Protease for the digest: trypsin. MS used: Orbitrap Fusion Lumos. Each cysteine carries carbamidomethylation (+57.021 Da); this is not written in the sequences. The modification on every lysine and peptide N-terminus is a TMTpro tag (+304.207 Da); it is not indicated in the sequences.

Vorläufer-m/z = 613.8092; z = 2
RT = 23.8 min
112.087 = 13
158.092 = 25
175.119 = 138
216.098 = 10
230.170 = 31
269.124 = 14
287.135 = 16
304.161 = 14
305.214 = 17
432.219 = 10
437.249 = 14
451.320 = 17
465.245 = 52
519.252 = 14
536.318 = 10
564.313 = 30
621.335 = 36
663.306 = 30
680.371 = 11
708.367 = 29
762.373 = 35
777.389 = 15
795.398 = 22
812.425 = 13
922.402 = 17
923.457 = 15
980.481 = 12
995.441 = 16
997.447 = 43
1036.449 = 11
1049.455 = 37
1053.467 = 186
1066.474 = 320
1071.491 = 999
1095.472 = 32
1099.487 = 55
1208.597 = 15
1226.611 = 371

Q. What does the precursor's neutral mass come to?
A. The expression (m/z − 1.00728) × 2 evaluates to 1225.604 Da.

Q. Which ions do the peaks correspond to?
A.
m/z 112.087: immonium R-NH3
m/z 158.092: y1-NH3
m/z 175.119: y1
m/z 287.135: y2-NH3
m/z 304.161: y2
m/z 305.214: cleaved tag
m/z 432.219: y3
m/z 437.249: a1
m/z 465.245: b1
m/z 519.252: y4
m/z 536.318: a2
m/z 564.313: b2
m/z 621.335: b3
m/z 663.306: y6
m/z 680.371: a4
m/z 708.367: b4
m/z 762.373: y7
m/z 777.389: b5-H2O
m/z 795.398: b5
m/z 923.457: b6
m/z 1226.611: precursor

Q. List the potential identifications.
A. CVGSSQER [99%]

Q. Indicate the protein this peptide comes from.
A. Melanotransferrin (Meltf, Q9R0R1), residues 545 to 552.

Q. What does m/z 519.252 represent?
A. m/z 519.252 is assigned as y4, that is, the last 4 residues (SQER), charge 1+.

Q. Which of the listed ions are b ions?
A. b1, b2, b3, b4, b5 and b6.